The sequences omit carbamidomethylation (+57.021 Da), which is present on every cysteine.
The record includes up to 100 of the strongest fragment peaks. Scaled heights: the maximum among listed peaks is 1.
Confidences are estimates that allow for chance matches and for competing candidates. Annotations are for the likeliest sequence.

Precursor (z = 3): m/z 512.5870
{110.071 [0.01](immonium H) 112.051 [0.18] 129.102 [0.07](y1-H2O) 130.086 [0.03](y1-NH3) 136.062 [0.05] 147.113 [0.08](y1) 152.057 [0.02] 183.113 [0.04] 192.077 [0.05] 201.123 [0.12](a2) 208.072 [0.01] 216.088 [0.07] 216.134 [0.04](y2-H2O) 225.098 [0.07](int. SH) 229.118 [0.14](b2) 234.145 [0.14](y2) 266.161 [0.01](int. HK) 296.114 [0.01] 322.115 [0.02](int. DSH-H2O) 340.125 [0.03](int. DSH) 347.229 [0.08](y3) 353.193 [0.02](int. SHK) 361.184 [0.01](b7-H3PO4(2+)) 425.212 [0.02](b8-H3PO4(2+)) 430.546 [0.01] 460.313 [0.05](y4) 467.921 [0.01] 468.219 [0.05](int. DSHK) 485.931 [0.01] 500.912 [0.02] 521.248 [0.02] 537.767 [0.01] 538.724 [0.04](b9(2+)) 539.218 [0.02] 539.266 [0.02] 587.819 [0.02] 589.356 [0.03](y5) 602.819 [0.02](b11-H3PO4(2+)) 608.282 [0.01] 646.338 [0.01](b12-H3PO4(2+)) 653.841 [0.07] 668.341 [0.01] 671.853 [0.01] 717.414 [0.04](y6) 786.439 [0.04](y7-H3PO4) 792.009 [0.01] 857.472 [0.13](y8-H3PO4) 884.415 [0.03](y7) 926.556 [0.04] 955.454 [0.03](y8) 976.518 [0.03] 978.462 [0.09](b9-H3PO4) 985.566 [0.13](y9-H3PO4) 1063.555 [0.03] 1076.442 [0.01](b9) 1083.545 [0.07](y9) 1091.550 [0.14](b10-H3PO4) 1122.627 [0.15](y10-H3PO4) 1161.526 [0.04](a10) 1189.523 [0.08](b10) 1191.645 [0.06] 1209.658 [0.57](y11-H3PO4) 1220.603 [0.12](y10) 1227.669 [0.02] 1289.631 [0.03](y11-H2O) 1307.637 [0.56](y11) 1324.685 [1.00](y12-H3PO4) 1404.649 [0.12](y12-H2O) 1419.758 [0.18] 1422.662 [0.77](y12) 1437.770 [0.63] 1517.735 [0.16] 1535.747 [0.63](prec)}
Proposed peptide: IDSHKAS(ph)QELLSK
Chance of being right: 99%
Modifications: phosphorylation on S7 | Formula: C62H107N18O25P | Error: -0.0 ppm | Share of listed intensity explained: 76% | Backbone bonds with an ion: 12 of 12 | Source protein: Spectrin alpha chain (A0A913XIN2)

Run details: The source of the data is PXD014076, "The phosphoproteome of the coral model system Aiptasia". Origin (species): Exaiptasia diaphana. Sample conditions: material: whole anemones; extract: TiO2 phosphopeptide enrichment after high pH fractionation. The digesting enzyme was trypsin. Multiply charged fragments may be listed at their singly charged m/z, since the data were charge-deconvoluted.